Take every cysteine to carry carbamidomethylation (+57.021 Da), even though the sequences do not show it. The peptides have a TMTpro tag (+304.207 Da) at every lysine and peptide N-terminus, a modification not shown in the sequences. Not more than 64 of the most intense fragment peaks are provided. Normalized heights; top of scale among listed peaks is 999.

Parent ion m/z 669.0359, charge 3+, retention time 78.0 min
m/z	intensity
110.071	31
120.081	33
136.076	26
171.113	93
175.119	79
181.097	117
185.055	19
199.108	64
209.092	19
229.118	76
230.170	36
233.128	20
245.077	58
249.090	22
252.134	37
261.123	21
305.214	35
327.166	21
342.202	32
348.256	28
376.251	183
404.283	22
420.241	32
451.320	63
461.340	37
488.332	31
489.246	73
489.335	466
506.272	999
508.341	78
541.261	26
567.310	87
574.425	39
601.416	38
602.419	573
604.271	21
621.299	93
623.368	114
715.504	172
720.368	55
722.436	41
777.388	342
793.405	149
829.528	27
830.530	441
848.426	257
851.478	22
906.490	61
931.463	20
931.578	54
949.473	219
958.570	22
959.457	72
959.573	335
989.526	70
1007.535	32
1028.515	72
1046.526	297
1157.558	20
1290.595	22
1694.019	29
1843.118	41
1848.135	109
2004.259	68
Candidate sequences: {"AIILDEPTAGVDPYAR": "confident, 99%"}
Mods: only the fixed ones
Calculated monoisotopic mass: 2004.0852 Da
Precursor mass error: +0.3 ppm
Backbone bonds with an ion: 13 of 15
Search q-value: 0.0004
Species: Rattus norvegicus
Residues the ladder does not order: P13-A15
Interpreted peaks: 175.119 -> y1; 506.272 -> y4; 621.299 -> y5; 720.368 -> y6; 777.388 -> y7; 848.426 -> y8; 949.473 -> y9; 1046.526 -> y10; 1290.595 -> y12; 376.251 -> b1; 489.335 -> b2; 602.419 -> b3; 715.504 -> b4; 830.530 -> b5; 959.573 -> b6; 489.246 -> y4-NH3; 604.271 -> y5-NH3; 931.463 -> y9-H2O; 1028.515 -> y10-H2O; 1157.558 -> y11-H2O; 348.256 -> a1; 461.340 -> a2; 574.425 -> a3; 931.578 -> a6; 171.113 -> int(PT-CO); 181.097 -> int(PT-H2O); 199.108 -> int(PT); 229.118 -> int(LD); 233.128 -> int(PY-CO); 245.077 -> int(DE); 261.123 -> int(PY); 327.166 -> int(PTAG); 342.202 -> int(ILD); 541.261 -> int(PTAGVD); 136.076 -> Imm-Y; 305.214 -> whole tag
Looks chimeric with: DFPELTM[+15.9949]EVDGK/3 at m/z 669.02, with 451.320 -> y1; 508.341 -> y2; 567.310 -> b2; 623.368 -> y3; 722.436 -> y4; 793.405 -> b4; 851.478 -> y5; 906.490 -> b5; 1007.535 -> b6

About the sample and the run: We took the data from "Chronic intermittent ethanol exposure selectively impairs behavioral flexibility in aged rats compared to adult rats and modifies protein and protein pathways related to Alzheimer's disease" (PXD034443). The sample under study is from Rattus norvegicus. Recorded for this sample: material: hippocampus; time: young adult (8 weeks old at start); tmt mix: ethanol gavage and water gavage rats; fraction: 20. Protease used: trypsin. The instrument in this experiment was Q Exactive HF.